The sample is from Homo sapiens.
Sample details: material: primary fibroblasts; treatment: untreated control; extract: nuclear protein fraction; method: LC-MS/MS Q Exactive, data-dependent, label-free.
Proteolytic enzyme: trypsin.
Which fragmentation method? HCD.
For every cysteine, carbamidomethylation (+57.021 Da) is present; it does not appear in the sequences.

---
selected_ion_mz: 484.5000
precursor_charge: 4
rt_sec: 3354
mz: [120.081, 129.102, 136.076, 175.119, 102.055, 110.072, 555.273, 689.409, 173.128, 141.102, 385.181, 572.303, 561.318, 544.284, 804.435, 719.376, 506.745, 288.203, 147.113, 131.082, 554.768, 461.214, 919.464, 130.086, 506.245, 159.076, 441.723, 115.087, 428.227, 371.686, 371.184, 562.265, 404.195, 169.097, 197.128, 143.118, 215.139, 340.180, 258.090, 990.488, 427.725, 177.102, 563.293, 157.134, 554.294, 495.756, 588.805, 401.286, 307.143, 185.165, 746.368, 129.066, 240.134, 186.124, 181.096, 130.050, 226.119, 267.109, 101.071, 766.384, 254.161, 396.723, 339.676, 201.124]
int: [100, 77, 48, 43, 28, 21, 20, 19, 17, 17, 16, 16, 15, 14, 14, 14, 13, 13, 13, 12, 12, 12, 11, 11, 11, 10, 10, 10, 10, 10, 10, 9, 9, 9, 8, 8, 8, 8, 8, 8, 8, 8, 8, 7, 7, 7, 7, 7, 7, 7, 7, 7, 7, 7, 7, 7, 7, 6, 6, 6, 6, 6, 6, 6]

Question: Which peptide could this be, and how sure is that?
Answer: KGTVEGFEPADN[Deamidated]KCLLR
Confidence in the match: strong

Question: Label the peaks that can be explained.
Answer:
imm. E	102.055
imm. F	120.081
b2-NH3	169.097
y1	175.119
b2	186.124
y2	288.203
y3	401.286
y8++	495.756
y9++	544.284
b6-H2O	554.294
b6-NH3	555.273
y4	561.318
b6	572.303
y5	689.409
b7	719.376
y6	804.435
y7	919.464

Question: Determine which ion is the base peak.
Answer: The ion imm. F gives the peak at m/z 120.081; it corresponds to the immonium ion of phenylalanine.